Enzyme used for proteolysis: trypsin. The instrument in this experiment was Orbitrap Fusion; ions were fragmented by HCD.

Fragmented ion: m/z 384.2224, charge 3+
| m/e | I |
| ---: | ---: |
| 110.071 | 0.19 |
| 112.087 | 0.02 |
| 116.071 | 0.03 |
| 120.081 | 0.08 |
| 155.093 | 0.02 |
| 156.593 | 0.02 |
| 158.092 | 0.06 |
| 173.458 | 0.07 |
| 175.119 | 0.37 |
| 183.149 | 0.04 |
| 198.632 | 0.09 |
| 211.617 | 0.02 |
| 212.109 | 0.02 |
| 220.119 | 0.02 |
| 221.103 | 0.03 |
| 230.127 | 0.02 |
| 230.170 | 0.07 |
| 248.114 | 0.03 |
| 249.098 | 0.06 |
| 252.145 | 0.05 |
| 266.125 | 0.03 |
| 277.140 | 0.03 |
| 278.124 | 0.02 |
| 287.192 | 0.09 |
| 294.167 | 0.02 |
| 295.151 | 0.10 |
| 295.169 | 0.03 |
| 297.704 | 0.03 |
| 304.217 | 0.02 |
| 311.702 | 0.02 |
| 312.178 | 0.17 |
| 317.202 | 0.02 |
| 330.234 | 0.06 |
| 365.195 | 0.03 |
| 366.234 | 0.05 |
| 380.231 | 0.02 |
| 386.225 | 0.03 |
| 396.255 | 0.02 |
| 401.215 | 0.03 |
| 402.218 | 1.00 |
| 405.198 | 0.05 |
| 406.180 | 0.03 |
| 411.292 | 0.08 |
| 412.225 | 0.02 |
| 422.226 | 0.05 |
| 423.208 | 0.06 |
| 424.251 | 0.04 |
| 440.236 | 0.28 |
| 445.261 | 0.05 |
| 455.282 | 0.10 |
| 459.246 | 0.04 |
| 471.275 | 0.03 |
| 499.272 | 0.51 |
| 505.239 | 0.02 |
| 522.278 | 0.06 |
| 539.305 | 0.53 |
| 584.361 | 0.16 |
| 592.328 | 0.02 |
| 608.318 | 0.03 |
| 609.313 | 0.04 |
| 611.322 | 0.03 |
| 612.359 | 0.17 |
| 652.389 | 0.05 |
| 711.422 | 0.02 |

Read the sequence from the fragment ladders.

Precursor m/z 384.2224, charge 3+, neutral mass 1149.645 Da.

y series (read from the C-terminus; start 19.018, water plus a proton):
y1 175.119: +156.101 = R
y2 312.178: +137.059 = H
y3 440.236: +128.058 = Q
y4 539.305: +99.069 = V
y5 652.389: +113.084 = L/I
Beyond the last y ion, up to the whole peptide (MH+): 498.26 = an unread stretch

Here is the b series, read from the N-terminus and starting from a proton (1.007):
b1 287.192: +286.185 = G with the terminal +229.16
b2 402.218: +115.026 = D
b3 499.272: +97.054 = P
b4 612.359: +113.087 = L/I
b5 711.422: +99.063 = V
Step from the last b ion to MH+ less water: 421.22 = an unread stretch

The spectrum matches [+229.1629]-GDPIVQHR, whose calculated mass is 1149.646 Da. Telling L from I takes more than these masses.

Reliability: secure, 99%
Fragment assignments: 175.119 (y1); 312.178 (y2); 156.593 (y2^2); 440.236 (y3); 539.305 (y4); 652.389 (y5); 287.192 (b1); 402.218 (b2); 499.272 (b3); 612.359 (b4); 711.422 (b5); 158.092 (y1-NH3); 294.167 (y2-H2O); 295.151 (y2-NH3); 422.226 (y3-H2O); 423.208 (y3-NH3); 212.109 (y3-NH3^2); 522.278 (y4-NH3); 471.275 (a3); 584.361 (a4); 266.125 (internal QH); 365.195 (internal VQH); 110.071 (H immonium); 112.087 (R-NH3 immonium); 230.170 (tag ion)